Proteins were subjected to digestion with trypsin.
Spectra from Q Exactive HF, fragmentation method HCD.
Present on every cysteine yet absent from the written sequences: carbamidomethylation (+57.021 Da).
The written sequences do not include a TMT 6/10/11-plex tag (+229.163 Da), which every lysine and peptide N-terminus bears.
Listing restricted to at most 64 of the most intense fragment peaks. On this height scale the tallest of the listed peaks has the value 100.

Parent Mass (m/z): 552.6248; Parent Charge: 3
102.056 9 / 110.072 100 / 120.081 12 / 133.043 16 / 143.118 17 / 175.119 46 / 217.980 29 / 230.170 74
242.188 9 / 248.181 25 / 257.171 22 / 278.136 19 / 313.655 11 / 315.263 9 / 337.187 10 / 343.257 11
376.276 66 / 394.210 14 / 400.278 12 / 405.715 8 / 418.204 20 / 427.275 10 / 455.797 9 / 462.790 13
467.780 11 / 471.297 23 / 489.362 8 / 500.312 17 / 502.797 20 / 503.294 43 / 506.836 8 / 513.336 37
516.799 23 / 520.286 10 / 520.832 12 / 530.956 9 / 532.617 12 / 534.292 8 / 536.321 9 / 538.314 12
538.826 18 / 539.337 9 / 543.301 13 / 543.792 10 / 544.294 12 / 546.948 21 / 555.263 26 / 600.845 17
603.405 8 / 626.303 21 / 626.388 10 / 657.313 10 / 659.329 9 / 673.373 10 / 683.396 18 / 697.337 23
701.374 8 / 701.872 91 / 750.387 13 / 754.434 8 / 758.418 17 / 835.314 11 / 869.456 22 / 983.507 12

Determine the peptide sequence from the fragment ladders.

In neutral form, the 3+ precursor at m/z 552.6248 has a mass of 1654.853 Da.

The y series is read from the C-terminus and starts from water plus a proton (19.018):
y1 376.276: +357.258 = K(+229.16)
y2 513.336: +137.060 = H
y3 673.373: +160.037 = C(+57.02)
From the end of the y ladder to the whole peptide (MH+): 982.49 = an unresolved gap

b series from the N-terminal end, starting value H+ (1.007):
b1 343.257: +342.250 = L/I with the terminal +229.16
b2 400.278: +57.021 = G
b? 683.396: +283.118 = a gap consistent with P + W
b? 754.434: +71.038 = A
b? 869.456: +115.022 = D
b? 983.507: +114.051 = N
Subtract the last b ion from the whole peptide (MH+, less water): 654.34 = an unresolved gap

Partial sequence: LG[283.118 Da]ADNCHK. L stands for leucine or isoleucine, which have the same mass.

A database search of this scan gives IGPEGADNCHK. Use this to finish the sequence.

PEG weighs 283.117, for the gap of 283.118.
Its calculated mass is 1654.850 Da, and the precursor gives 1654.853.

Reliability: 99%
What each peak is: 102.056 imm E | 110.072 imm H | 133.043 imm C(cam) | 230.170 tag ion | 257.171 y2++ | 315.263 a1 | 337.187 y3++ | 343.257 b1 | 376.276 y1 | 394.210 y4++ | 400.278 b2 | 513.336 y2 | 546.948 parent-NH3+++ | 657.313 y10++ | 673.373 y3 | 683.396 b5 | 754.434 b6 | 869.456 b7 | 983.507 b8